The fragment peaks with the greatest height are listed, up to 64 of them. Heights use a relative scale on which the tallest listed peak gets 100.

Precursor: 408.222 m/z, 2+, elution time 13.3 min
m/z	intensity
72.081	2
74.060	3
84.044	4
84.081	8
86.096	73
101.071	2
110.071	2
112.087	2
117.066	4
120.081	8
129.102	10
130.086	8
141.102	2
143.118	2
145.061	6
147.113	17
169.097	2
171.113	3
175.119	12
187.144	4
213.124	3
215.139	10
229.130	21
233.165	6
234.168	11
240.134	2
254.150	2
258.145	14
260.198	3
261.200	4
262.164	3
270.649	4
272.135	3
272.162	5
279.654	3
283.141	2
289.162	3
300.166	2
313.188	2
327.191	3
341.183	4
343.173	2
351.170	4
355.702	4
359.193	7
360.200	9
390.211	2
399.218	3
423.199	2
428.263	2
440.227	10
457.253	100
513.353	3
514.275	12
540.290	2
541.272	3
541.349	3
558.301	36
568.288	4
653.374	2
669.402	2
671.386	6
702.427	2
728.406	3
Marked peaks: 147.11 [y1], 359.19 [y3], 671.39 [y6], 728.41 [y7], 145.06 [b2], 457.25 [b5], 229.13 [b5^2], 129.10 [y1-H2O], 130.09 [y1-NH3], 341.18 [y3-H2O], 653.37 [y6-H2O], 327.19 [y6-H2O^2], 355.70 [y7-H2O^2], 440.23 [b5-NH3], 117.07 [a2], 399.22 [prec-H2O^2], 72.08 [V immonium], 84.08 [K-NH3 immonium], 112.09 [R-NH3 immonium]
What it could be: {"SGVRGPDK": "20%", "SGVRGDPK": "15%", "another sequence or form": "65%"}

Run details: The biological source of the sample is Toxoplasma gondii ME49. Experimental condition: strain: ME49; extract: in-gel tryptic digest. Enzymatic digestion was performed using trypsin. Acquisition instrument: Orbitrap Eclipse.